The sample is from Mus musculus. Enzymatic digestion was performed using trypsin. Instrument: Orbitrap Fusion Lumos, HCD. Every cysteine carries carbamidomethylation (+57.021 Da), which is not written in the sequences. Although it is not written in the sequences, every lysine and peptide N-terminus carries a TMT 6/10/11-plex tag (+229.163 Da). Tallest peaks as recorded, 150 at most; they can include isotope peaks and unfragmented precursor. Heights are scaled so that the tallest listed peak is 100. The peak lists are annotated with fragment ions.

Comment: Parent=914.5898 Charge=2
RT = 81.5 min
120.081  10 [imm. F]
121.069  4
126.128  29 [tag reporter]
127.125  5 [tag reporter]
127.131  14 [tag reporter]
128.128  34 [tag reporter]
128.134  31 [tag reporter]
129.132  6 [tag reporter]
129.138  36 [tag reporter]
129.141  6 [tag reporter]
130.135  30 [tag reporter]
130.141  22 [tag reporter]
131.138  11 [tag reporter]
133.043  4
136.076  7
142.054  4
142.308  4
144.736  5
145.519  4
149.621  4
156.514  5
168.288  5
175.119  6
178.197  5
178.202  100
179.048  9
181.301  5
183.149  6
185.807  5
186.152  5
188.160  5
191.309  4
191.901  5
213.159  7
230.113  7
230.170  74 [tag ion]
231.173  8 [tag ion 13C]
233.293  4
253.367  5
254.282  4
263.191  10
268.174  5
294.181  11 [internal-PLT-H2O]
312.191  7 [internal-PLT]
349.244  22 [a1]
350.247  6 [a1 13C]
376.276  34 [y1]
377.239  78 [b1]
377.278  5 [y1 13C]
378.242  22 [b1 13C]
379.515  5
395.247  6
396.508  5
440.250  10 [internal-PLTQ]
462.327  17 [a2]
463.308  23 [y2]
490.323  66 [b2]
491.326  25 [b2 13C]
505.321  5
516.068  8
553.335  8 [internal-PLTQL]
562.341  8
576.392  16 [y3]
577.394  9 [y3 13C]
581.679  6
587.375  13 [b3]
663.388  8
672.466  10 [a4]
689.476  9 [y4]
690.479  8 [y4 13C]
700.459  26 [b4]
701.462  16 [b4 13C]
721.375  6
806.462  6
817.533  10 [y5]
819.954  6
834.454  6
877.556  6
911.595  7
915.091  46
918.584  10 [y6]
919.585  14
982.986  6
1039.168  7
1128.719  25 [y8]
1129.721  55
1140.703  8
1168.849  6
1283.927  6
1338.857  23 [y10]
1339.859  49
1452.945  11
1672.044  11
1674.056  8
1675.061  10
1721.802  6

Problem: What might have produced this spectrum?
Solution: FLPLPLTQLLSK, 0.99

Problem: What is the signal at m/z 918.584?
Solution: m/z 918.584 is identified as y6, representing the last 6 residues (TQLLSK), charge 1+.

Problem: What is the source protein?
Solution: All-trans-retinol 13,14-reductase (Retsat, Q64FW2), residues 212 to 223.

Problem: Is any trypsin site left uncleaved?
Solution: It has none.